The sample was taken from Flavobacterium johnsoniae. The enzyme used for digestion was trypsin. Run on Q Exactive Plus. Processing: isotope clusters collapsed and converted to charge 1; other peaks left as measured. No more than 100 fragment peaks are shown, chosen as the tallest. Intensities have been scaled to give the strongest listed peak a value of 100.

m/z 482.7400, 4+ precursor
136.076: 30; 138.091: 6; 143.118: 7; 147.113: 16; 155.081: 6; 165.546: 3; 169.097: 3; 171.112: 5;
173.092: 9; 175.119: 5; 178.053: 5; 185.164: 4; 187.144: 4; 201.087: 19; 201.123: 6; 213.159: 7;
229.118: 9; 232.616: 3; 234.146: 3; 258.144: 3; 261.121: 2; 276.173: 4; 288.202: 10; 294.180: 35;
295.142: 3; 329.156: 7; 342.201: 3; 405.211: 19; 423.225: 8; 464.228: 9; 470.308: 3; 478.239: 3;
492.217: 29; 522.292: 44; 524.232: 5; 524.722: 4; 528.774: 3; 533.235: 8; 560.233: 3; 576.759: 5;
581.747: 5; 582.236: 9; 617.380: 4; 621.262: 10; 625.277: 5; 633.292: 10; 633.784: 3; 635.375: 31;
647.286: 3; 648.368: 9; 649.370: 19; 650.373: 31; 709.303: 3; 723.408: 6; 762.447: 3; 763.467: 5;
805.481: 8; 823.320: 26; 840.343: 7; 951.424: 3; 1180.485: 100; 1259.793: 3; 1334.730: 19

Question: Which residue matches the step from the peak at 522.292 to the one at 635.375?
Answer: A difference of 113.083 is observed; it matches leucine or isoleucine (L/I), residue mass 113.084.

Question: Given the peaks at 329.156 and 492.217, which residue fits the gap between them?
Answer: The interval measures 163.061 and matches tyrosine (Y), residue mass 163.063.

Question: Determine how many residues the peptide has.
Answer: The peptide has 16 residues.

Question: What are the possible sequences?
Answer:
- RDGYESDKNDIIVEFK	99%

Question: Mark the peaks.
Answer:
- immonium Y, 136.076
- y(1), 147.113
- int. IV-28, 185.164
- int. DI-28, 201.123
- int. IV, 213.159
- int. DI, 229.118
- y(2), 294.180
- b(3), 329.156
- int. DII, 342.201
- y(3)-18, 405.211
- y(3), 423.225
- precursor-18^4, 478.239
- b(4), 492.217
- y(4), 522.292
- b(9)-18^2, 524.232
- b(9)-17^2, 524.722
- b(9)^2, 533.235
- b(10)-17^2, 582.236
- b(5), 621.262
- y(5), 635.375
- b(11)^2, 647.286
- b(7), 823.320
- b(10), 1180.485

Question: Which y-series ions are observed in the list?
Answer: y1, y2, y3, y4 and y5.